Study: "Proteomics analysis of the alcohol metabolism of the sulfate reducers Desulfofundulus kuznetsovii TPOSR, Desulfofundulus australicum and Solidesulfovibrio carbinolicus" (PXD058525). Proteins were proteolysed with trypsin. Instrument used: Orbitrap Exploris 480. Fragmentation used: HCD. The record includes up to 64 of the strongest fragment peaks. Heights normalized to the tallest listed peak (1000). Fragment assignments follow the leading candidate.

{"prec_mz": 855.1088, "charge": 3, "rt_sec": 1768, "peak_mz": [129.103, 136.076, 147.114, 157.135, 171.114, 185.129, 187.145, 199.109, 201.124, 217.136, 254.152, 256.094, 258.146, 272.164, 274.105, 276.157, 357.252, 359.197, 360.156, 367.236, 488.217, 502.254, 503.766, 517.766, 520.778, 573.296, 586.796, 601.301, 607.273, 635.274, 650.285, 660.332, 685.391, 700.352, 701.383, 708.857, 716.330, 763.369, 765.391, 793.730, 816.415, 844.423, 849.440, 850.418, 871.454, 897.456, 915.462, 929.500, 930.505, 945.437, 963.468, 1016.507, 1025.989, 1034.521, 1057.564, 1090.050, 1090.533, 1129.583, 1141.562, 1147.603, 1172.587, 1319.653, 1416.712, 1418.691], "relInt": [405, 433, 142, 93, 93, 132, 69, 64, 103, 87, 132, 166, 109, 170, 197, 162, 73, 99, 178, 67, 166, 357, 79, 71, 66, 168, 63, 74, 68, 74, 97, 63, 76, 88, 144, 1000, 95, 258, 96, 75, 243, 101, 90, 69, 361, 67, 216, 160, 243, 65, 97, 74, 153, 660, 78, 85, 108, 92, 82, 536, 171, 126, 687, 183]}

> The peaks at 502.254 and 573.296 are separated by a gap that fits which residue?
Delta = 71.042; match: alanine (A) (residue mass 71.037).

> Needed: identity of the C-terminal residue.
Lysine, K.

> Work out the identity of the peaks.
129.103 y1-H2O; 136.076 immonium Y; 147.114 y1; 157.135 a2; 185.129 b2; 201.124 internal SL; 254.152 b3-H2O; 258.146 y2-H2O; 272.164 b3; 276.157 y2; 360.156 internal PFD; 367.236 b4-H2O; 488.217 internal PFDQ; 502.254 y4; 517.766 b10++; 573.296 y5; 586.796 y10++; 601.301 internal PFDQI; 660.332 y11++; 685.391 b7; 701.383 y6; 708.857 y12++; 716.330 internal PFDQID; 793.730 y21+++; 816.415 y7; 871.454 b9; 929.500 y8; 1016.507 b10-H2O; 1025.989 y18++; 1034.521 b10; 1057.564 y9; 1147.603 b11; 1172.587 y10; 1319.653 y11; 1416.712 y12

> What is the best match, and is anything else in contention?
{"LASLKGN[Deamidated]GEYIPFDQIDKAPEEK": "95%"}